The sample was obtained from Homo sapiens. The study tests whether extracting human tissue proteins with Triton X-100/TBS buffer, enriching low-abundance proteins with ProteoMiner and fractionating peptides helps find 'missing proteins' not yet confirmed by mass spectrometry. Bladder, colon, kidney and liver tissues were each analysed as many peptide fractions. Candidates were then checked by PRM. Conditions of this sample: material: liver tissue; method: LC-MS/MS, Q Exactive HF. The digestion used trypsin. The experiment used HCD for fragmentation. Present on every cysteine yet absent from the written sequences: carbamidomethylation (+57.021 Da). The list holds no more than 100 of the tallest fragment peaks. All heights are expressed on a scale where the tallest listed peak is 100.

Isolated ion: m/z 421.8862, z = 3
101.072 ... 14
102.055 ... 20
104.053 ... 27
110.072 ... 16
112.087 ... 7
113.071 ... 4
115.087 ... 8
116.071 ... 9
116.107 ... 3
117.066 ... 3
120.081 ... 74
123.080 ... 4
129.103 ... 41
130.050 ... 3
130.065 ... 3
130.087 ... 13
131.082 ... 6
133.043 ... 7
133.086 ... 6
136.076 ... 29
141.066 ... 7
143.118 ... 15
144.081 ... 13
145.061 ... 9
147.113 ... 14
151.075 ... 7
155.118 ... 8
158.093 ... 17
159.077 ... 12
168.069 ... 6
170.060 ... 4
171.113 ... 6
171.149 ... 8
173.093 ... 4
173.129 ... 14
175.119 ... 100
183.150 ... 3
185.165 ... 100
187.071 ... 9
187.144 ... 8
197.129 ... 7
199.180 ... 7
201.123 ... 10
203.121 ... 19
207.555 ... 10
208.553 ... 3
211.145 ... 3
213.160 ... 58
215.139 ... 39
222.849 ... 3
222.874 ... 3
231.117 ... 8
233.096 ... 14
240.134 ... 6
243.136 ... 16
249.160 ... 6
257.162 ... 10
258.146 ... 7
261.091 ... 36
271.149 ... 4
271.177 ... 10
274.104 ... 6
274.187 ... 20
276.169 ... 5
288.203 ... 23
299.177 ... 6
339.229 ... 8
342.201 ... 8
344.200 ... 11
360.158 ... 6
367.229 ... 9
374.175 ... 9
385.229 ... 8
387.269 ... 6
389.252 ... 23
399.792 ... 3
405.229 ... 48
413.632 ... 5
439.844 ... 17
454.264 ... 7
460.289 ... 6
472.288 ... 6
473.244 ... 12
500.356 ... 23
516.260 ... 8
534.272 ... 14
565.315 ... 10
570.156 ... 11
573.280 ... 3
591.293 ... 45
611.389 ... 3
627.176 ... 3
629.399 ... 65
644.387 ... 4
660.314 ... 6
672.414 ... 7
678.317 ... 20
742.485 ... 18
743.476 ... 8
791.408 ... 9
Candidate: LVMELSGEMVR 0.99
Modified residues: none
Chemical formula: C53H94N14O17S2
Precursor error: +0.4 ppm
Matched intensity: 38%
Bonds covered: 8 of 10
Organism: Homo sapiens
Observed mass: 1262.637 Da
Annotation: 175.119 is y_1, 185.165 is a_2, 213.160 is b_2, 405.229 is y_3, 591.293 is y_5, 104.053 is Imm-M, 274.187 is y_2, 102.055 is Imm-E, 158.093 is y_1-NH3, 534.272 is y_4, 473.244 is b_4, 344.200 is b_3, 257.162 is y_2-NH3, 374.175 is int. MEL, 791.408 is y_7, 516.260 is y_4-H2O, 112.087 is Imm-R-NH3, 258.146 is int. LSG, 360.158 is int. VME, 274.104 is int. SGE, 660.314 is y_6-H2O, 240.134 is int. LSG-H2O, 573.280 is y_5-H2O